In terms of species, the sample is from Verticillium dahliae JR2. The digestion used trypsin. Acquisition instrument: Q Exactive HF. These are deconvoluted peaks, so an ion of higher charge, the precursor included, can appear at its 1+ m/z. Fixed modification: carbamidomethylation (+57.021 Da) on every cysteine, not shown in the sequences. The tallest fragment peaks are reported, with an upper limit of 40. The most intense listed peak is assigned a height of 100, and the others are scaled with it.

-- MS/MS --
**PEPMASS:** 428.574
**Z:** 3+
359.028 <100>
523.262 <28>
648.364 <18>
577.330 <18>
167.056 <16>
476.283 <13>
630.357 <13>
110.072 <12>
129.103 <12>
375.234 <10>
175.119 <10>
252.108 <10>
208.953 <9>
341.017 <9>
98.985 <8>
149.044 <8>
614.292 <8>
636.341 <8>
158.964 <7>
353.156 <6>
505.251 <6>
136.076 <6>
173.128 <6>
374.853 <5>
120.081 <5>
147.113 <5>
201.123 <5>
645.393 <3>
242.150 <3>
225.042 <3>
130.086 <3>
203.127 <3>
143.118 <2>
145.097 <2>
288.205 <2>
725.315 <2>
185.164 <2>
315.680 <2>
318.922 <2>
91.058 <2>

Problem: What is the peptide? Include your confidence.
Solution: HNTLGIATTSLR - almost certain

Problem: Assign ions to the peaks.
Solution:
- b5, 523.26
- y6, 648.36
- y5, 577.33
- y4, 476.28
- y6-H2O, 630.36
- imm. H, 110.07
- y3, 375.23
- y1, 175.12
- b2, 252.11
- b6, 636.34
- b3, 353.16
- b5-H2O, 505.25
- int. GIA, 242.15
- y2, 288.21
- y6-H2O++, 315.68

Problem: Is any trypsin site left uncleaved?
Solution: Missed sites: 0.